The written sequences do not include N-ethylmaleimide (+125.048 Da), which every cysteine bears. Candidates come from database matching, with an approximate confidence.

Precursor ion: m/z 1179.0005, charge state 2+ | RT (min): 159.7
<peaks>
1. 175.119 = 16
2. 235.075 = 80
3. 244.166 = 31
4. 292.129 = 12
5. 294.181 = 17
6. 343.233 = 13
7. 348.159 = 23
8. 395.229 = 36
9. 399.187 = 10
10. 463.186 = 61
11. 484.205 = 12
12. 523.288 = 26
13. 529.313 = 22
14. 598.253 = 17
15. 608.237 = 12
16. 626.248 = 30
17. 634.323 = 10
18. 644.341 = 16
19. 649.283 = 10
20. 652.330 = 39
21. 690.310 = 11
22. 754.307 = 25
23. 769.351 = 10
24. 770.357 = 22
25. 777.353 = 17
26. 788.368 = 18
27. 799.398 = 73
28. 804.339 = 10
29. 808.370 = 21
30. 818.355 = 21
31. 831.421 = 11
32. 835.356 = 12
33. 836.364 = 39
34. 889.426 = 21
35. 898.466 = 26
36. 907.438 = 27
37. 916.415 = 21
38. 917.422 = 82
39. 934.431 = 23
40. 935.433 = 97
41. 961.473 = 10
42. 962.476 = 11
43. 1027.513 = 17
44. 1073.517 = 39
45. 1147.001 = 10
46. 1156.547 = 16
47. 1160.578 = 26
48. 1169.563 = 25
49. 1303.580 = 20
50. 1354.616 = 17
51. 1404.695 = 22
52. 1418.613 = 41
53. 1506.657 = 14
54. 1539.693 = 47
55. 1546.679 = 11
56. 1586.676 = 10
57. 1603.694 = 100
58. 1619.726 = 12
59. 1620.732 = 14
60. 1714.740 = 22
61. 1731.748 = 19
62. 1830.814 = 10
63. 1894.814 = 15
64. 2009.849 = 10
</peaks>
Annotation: y13 = 1603.694, b2 = 235.075, y6 = 799.398, b4 = 463.186, y13-CH4SO = 1539.693, y11 = 1418.613, y5 = 652.330, y3 = 395.229, b5 = 626.248, y4 = 523.288, y7 = 898.466, b6 = 754.307, b3 = 348.159, y14-NH3 = 1714.740, y10 = 1303.580, y14 = 1731.748, y8 = 1027.513, a5 = 598.253, y2 = 294.181, y11-CH4SO = 1354.616, y9 = 1156.547, y15 = 1894.814, b5-H2O = 608.237, int(YQ) = 292.129, y12 = 1546.679, b6-CH4SO = 690.310, b4-CH4SO = 399.187, y5-H2O = 634.323, prec-CH4SO^2+ = 1147.001, y13-NH3 = 1586.676, y16 = 2009.849, y15-CH4SO = 1830.814
Rank 1: SM(ox)LDYQGQDM(ox)EEVFEQTFK
Match confidence: secure, 99%
Next best: none
Modifications: oxidation on M2 and oxidation on M10
Bond coverage: 16 of 18
Source protein: HECT-type E3 ubiquitin transferase (Ube3a, Q9VTH1)
Location: 761-779
Species: Drosophila melanogaster

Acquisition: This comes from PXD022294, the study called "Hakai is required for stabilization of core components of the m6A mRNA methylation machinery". Species: Drosophila melanogaster. Conditions of this sample: strain: S2R+; material: cells; genotype: control knockdown (lacZ dsRNA). Peptides were generated by digestion with trypsin. Measured on Q Exactive Plus (HCD).